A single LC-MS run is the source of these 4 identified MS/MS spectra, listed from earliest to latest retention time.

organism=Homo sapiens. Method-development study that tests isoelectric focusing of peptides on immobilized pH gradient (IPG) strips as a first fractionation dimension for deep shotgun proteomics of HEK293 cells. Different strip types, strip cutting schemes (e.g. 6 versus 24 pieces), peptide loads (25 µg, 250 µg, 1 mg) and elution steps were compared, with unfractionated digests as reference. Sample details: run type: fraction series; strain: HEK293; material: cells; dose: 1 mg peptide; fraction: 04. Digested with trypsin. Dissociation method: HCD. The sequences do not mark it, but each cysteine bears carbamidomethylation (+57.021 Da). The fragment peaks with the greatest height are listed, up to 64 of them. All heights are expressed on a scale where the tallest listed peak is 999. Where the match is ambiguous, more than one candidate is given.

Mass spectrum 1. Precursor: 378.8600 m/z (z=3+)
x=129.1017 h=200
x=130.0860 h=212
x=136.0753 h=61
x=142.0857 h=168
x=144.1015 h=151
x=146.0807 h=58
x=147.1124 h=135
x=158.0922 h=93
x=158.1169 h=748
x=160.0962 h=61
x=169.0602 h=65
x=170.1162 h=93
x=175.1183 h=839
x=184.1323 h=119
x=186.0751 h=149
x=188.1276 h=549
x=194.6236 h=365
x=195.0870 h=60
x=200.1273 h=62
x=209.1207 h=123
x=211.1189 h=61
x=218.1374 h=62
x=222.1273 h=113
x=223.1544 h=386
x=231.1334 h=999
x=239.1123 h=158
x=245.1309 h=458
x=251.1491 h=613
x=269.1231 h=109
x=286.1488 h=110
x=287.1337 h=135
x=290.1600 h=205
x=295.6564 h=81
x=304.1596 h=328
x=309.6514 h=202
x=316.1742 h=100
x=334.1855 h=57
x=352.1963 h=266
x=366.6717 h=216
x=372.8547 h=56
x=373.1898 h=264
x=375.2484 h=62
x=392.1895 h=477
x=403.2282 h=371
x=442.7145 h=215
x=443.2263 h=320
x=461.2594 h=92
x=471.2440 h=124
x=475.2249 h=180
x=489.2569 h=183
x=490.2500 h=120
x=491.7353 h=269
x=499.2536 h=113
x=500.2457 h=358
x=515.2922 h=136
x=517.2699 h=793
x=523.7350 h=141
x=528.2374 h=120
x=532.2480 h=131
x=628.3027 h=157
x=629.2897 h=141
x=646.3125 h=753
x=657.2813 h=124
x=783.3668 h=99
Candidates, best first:
1) HLTHENVQ[+0.9840]R	99%
Precursor mass error: +0.4 ppm; Taxon: Homo sapiens
Annotation:
m/z 158.0922: y_1-NH3
m/z 175.1183: y_1
m/z 211.1189: int(TH-CO)
m/z 223.1544: a_2
m/z 239.1123: int(TH)
m/z 245.1309: b_4^2
m/z 251.1491: b_2
m/z 286.1488: y_2-H2O
m/z 287.1337: y_2-NH3
m/z 304.1596: y_2
m/z 309.6514: b_5^2
m/z 334.1855: b_3-H2O
m/z 352.1963: b_3
m/z 366.6717: b_6^2
m/z 372.8547: p-H2O^3
m/z 392.1895: y_6^2
m/z 403.2282: y_3
m/z 442.7145: y_7^2
m/z 461.2594: a_4
m/z 471.2440: b_4-H2O
m/z 489.2569: b_4
m/z 490.2500: y_8-H2O^2
m/z 499.2536: y_8^2
m/z 500.2457: y_4-NH3
m/z 517.2699: y_4
m/z 628.3027: y_5-H2O
m/z 629.2897: y_5-NH3
m/z 646.3125: y_5
m/z 783.3668: y_6

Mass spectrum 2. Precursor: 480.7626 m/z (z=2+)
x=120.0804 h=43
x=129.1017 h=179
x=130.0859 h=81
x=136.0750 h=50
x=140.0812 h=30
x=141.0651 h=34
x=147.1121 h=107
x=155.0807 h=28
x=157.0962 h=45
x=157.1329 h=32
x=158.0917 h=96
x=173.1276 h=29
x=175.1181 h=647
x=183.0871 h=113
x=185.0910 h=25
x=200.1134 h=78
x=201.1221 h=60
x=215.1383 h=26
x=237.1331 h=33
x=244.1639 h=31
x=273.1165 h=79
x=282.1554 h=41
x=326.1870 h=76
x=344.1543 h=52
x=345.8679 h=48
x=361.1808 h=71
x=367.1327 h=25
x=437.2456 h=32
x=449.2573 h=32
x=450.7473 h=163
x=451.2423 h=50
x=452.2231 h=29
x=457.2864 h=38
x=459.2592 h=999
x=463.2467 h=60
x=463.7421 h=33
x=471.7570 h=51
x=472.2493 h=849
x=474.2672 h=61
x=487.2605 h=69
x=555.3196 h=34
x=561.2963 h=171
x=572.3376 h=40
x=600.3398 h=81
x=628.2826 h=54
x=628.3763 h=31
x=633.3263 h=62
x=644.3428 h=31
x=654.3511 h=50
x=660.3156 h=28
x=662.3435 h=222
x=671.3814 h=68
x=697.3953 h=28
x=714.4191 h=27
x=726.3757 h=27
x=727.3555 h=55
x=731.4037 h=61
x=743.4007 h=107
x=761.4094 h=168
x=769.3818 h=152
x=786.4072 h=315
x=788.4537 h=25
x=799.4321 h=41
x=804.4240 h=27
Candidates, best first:
1) [+43.0058]-RVTSIADR	99%
Precursor mass error: -4.4 ppm
Annotation:
m/z 158.0917: y_1-NH3
m/z 173.1276: int(VT-CO)
m/z 175.1181: y_1
m/z 200.1134: b_1
m/z 201.1221: int(VT)
m/z 273.1165: y_2-NH3
m/z 282.1554: b_2-NH3
m/z 344.1543: y_3-NH3
m/z 361.1808: y_3
m/z 471.7570: p-H2O^2
m/z 472.2493: p-NH3^2
m/z 474.2672: y_4
m/z 487.2605: b_4
m/z 561.2963: y_5
m/z 600.3398: b_5
m/z 654.3511: b_6-NH3
m/z 662.3435: y_6
m/z 671.3814: b_6
m/z 743.4007: y_7-H2O
m/z 761.4094: y_7
m/z 769.3818: b_7-NH3
m/z 786.4072: b_7

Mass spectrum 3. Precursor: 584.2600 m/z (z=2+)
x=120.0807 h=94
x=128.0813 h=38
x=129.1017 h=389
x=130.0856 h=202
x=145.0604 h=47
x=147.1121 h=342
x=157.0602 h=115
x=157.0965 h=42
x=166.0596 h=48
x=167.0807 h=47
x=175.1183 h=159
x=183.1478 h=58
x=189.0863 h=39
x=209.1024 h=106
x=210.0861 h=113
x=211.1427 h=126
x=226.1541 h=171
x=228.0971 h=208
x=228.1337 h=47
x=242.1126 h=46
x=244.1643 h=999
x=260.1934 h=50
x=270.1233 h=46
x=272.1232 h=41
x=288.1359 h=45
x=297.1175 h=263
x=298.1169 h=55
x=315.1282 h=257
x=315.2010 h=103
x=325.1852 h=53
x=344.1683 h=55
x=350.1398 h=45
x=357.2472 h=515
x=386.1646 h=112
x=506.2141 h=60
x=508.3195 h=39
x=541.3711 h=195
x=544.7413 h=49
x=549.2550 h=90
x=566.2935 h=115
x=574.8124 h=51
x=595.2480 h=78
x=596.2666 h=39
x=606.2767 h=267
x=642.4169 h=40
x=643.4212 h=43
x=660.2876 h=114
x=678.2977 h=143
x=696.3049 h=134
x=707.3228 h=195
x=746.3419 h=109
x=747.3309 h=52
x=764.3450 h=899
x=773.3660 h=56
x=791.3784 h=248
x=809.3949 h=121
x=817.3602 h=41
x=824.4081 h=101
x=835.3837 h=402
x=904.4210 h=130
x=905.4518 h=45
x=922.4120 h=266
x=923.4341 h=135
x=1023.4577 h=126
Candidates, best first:
1) [+43.0058]-TTSAGTGGMWR	99%
Precursor mass error: -7.2 ppm; Taxon: Homo sapiens
Annotation:
m/z 145.0604: b_1
m/z 175.1183: y_1
m/z 228.0971: b_2-H2O
m/z 315.1282: b_3-H2O
m/z 344.1683: y_2-NH3
m/z 386.1646: b_4-H2O
m/z 549.2550: y_4
m/z 606.2767: y_5
m/z 707.3228: y_6
m/z 764.3450: y_7
m/z 835.3837: y_8
m/z 922.4120: y_9
m/z 1023.4577: y_10

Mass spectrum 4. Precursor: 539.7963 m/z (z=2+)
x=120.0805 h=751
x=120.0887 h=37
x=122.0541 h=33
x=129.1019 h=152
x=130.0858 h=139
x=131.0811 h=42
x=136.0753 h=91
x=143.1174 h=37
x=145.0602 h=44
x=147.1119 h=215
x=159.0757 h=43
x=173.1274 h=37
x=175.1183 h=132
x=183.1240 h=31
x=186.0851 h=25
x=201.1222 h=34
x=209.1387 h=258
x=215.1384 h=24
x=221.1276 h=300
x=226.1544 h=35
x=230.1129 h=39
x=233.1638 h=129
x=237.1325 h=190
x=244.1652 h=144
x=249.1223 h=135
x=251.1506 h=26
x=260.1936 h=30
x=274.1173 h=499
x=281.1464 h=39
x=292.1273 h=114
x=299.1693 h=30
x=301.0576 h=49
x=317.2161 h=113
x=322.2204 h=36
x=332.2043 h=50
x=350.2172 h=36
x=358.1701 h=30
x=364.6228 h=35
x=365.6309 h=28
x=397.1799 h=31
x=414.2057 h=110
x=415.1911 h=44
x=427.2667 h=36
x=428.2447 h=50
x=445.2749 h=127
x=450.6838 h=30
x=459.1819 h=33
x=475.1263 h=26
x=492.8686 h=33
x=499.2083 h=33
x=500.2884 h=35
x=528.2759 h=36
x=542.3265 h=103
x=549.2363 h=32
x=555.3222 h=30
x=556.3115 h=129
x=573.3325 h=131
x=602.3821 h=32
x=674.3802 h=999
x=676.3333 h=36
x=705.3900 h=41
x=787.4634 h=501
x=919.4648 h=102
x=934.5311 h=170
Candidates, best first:
1) [+43.0058]-TFITQQGIK	99%
Precursor mass error: -3.5 ppm; Taxon: Homo sapiens
Annotation:
m/z 120.0805: immonium F
m/z 129.1019: y_1-H2O
m/z 130.0858: y_1-NH3
m/z 145.0602: b_1
m/z 147.1119: y_1
m/z 186.0851: int(QG)
m/z 215.1384: int(IT)
m/z 230.1129: int(TQ)
m/z 260.1936: y_2
m/z 274.1173: b_2-H2O
m/z 292.1273: b_2
m/z 299.1693: int(QGI)
m/z 317.2161: y_3
m/z 358.1701: int(TQQ)
m/z 415.1911: int(TQQG)
m/z 427.2667: y_4-H2O
m/z 428.2447: y_4-NH3
m/z 445.2749: y_4
m/z 556.3115: y_5-NH3
m/z 573.3325: y_5
m/z 674.3802: y_6
m/z 787.4634: y_7
m/z 934.5311: y_8